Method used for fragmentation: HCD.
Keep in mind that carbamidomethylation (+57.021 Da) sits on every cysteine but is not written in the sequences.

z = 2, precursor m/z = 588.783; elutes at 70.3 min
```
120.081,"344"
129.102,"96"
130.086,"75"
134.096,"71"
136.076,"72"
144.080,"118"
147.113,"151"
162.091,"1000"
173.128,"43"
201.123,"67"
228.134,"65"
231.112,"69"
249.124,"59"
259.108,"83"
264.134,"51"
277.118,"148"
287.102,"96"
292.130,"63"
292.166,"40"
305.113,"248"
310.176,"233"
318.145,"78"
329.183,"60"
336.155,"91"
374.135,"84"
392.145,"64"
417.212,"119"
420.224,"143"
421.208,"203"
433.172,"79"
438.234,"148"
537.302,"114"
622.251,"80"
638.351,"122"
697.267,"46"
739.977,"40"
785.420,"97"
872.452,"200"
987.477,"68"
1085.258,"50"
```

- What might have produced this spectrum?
  [Acetyl]-FDSFTVQYK - 99%

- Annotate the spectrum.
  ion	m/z
imm F	120.081
y1-H2O	129.102
y1-NH3	130.086
imm Y	136.076
y1	147.113
a1	162.091
internal TV-CO	173.128
internal TV	201.123
internal VQ	228.134
internal FT-H2O	231.112
internal FT	249.124
internal QY-CO	264.134
a2	277.118
b2-H2O	287.102
internal QY	292.130
y2-H2O	292.166
b2	305.113
y2	310.176
internal SFT-H2O	318.145
internal TVQ	329.183
internal SFT	336.155
b3-H2O	374.135
b3	392.145
y3-H2O	420.224
y3-NH3	421.208
y3	438.234
y4	537.302
b5-H2O	622.251
y5	638.351
y6	785.420
y7	872.452
y8	987.477

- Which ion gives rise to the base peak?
  The ion observed at m/z 162.091 is a1. It represents the first residue (F), charge 1+, minus CO.

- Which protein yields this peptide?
  Tenascin-X (TNXB, P22105), residues 1399 to 1407.

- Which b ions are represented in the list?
  b2 and b3.

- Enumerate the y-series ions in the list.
  y1, y2, y3, y4, y5, y6, y7 and y8.